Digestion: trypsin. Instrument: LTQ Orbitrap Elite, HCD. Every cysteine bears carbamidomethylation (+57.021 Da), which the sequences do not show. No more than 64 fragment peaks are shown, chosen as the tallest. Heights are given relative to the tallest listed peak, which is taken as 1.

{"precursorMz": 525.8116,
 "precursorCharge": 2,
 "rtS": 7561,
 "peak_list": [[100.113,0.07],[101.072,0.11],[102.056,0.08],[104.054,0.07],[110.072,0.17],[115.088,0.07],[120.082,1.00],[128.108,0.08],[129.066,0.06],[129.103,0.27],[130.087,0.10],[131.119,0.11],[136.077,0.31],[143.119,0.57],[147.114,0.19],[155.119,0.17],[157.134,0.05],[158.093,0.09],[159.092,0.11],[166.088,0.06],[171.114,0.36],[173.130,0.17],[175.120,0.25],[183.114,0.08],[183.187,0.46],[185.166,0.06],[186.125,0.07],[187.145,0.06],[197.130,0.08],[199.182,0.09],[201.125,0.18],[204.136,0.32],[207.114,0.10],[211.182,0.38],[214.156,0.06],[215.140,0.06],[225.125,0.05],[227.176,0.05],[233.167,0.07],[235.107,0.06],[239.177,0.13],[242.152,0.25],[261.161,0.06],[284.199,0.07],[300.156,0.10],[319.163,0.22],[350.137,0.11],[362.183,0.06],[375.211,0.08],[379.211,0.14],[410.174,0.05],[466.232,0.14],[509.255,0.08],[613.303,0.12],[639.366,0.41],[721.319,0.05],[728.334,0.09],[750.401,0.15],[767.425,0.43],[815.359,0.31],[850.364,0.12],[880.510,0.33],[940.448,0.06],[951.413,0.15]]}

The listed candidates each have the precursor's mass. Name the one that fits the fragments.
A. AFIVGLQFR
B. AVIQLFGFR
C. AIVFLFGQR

(B)

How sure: 99%
Matched peaks: 175.120 -> y1; 379.211 -> y3; 639.366 -> y5; 767.425 -> y6; 880.510 -> y7; 171.114 -> b2; 284.199 -> b3; 158.093 -> y1-NH3; 362.183 -> y3-NH3; 509.255 -> y4-NH3; 750.401 -> y6-NH3; 143.119 -> a2; 101.072 -> imm(Q); 120.082 -> imm(F)